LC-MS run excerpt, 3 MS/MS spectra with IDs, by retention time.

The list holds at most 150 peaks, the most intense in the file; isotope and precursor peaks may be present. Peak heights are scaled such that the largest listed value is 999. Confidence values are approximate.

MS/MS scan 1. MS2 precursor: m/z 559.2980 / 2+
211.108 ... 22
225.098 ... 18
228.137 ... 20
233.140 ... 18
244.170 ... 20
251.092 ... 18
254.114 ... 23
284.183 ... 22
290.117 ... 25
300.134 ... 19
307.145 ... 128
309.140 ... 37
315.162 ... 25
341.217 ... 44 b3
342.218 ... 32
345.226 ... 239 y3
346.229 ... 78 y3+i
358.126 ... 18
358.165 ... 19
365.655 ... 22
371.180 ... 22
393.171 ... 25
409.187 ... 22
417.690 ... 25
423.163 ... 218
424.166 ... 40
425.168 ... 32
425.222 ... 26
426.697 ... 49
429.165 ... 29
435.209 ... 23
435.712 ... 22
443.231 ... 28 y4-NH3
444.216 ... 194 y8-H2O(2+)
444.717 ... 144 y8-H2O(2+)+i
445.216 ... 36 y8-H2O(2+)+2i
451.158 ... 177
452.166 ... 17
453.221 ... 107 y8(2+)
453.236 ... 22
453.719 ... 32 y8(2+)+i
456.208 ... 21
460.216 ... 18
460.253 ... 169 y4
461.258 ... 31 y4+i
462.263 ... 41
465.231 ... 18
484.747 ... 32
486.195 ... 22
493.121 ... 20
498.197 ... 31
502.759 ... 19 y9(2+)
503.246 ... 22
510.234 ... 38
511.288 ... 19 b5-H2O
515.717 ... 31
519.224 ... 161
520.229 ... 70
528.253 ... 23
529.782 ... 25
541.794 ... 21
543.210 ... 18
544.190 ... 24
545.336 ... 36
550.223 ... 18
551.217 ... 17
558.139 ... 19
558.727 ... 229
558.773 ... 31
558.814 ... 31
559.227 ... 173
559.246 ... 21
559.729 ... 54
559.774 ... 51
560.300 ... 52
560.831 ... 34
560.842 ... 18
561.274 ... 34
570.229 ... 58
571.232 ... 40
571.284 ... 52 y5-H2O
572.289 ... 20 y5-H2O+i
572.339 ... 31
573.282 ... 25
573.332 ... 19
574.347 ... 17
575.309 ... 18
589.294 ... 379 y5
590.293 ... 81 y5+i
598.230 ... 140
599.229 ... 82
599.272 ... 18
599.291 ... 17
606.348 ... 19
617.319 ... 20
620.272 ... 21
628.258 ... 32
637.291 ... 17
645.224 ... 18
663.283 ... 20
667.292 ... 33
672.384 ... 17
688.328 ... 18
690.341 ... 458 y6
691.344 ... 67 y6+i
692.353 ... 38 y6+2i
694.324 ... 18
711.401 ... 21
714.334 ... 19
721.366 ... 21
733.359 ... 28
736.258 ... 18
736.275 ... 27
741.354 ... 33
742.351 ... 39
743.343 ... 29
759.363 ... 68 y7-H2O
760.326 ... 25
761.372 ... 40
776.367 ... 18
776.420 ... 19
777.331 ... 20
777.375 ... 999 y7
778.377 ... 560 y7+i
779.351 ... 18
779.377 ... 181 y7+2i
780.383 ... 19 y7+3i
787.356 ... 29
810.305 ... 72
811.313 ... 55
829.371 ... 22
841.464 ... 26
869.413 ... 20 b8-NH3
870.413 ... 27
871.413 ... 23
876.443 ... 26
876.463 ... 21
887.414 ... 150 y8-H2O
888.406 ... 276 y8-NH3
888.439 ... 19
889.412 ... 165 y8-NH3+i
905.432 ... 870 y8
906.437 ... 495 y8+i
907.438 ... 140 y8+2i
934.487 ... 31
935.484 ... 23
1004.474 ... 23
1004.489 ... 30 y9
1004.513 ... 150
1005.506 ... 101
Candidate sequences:
1. IVQSTEDLGR	99%
PTMs: none
Calculated monoisotopic mass: 1116.5775 Da
Order taken from the database: L8-R10

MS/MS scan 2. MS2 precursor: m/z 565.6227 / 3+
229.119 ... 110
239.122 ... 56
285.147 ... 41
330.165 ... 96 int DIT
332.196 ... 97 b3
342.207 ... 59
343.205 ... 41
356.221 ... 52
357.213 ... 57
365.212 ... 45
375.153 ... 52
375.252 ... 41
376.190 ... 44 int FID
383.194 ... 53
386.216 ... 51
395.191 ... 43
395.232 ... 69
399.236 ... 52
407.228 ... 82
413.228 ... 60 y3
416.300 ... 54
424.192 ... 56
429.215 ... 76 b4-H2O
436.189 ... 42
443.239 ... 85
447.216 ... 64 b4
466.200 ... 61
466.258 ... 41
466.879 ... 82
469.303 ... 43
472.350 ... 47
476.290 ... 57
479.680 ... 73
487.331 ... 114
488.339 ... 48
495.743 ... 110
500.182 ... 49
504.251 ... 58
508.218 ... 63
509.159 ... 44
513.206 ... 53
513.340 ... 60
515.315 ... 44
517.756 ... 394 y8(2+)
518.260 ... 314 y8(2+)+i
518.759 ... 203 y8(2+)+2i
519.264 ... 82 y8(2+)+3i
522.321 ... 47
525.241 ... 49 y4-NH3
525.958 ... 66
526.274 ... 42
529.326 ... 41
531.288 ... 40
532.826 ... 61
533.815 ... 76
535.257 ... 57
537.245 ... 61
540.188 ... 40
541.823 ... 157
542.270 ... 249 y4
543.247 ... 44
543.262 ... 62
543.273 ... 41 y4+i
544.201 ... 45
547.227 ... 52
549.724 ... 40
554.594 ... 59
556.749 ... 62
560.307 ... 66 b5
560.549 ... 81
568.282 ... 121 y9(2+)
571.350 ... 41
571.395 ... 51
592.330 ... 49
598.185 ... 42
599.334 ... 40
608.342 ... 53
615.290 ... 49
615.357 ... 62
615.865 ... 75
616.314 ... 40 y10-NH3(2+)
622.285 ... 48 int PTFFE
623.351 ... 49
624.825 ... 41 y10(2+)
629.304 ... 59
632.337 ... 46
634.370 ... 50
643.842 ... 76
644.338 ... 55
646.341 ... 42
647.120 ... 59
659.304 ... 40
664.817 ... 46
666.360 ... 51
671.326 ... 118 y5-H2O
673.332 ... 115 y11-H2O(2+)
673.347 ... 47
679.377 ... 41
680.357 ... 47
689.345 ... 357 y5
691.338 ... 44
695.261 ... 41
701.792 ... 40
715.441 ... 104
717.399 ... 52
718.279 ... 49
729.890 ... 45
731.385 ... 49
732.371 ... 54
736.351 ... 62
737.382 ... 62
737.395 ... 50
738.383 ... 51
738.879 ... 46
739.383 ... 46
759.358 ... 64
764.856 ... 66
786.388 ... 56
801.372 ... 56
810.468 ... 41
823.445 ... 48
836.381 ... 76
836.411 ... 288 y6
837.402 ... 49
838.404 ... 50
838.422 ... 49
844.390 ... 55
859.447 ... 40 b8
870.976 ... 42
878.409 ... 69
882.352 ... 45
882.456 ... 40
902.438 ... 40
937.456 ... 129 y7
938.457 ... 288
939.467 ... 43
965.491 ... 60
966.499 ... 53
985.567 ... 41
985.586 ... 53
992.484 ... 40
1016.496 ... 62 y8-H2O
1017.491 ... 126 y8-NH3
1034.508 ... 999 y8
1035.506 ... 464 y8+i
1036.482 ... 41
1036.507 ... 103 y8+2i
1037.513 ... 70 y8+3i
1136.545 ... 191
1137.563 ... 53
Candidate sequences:
1. AFIDITPTFFETHR	99%
PTMs: none
Calculated monoisotopic mass: 1693.8464 Da
Order taken from the database: A1-I3, T12-R14

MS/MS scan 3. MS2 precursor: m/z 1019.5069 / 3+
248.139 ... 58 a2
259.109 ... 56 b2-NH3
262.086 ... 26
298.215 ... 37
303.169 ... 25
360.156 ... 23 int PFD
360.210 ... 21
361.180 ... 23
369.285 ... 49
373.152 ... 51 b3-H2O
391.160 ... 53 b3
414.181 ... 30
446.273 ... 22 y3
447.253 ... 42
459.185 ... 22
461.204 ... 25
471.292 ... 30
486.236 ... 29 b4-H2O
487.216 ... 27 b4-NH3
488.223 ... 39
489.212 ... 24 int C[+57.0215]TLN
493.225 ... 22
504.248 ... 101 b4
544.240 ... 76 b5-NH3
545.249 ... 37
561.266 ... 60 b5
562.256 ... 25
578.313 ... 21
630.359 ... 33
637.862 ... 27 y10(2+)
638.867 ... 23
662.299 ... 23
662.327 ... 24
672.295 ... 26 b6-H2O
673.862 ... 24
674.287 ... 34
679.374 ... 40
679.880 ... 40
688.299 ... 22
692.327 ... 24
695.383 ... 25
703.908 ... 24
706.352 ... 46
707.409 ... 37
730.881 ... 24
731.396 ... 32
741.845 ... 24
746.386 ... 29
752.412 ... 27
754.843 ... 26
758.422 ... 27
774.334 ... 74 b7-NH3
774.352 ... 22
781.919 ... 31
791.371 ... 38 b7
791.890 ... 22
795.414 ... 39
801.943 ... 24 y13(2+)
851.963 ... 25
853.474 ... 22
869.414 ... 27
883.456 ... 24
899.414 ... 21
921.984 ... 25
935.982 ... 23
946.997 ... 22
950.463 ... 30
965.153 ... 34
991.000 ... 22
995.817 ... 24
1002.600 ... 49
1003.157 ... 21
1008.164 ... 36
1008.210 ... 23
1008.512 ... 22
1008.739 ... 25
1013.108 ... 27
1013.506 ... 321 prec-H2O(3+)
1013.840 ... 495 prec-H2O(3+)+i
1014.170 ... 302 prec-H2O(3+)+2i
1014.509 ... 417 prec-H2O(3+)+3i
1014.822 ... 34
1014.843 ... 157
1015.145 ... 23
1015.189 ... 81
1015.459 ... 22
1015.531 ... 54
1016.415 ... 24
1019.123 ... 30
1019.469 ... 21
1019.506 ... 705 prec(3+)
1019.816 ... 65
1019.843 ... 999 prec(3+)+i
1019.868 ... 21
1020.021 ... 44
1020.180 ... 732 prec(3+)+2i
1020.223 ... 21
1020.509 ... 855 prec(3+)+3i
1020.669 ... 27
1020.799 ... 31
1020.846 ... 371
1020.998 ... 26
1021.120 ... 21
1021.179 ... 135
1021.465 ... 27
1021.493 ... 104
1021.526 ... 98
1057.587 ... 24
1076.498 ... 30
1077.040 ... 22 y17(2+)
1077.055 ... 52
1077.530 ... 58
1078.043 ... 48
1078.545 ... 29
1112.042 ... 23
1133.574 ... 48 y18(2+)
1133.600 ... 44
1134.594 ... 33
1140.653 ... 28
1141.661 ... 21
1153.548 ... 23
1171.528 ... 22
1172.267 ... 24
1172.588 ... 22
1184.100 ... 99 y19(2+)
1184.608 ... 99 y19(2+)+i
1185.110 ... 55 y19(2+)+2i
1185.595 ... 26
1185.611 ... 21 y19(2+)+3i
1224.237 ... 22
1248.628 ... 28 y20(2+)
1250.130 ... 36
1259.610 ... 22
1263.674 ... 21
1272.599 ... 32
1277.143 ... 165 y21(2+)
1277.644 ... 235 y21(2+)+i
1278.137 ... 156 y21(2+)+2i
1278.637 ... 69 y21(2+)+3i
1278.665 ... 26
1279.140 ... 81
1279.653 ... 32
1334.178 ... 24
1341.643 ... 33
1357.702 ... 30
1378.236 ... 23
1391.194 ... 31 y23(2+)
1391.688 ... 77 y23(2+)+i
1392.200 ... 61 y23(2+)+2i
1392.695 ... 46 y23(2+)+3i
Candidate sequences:
1. QFDLGETLNFEC[+57.0215]TLNKPFDEIVWLK	90%
PTMs: carbamidomethylation on C12
Calculated monoisotopic mass: 3055.5001 Da
Order taken from the database: Q1-F2, N9-C12, T13-N15, K16-V22, W23-K25

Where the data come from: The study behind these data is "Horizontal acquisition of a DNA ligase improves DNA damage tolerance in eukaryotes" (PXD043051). This one is from Adineta vaga. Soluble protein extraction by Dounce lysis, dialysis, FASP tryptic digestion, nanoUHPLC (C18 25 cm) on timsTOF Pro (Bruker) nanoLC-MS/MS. Conditions of this sample: material: whole animal soluble protein extract. Proteins were proteolysed with trypsin. Tandem mass spectra were obtained on timsTOF Pro.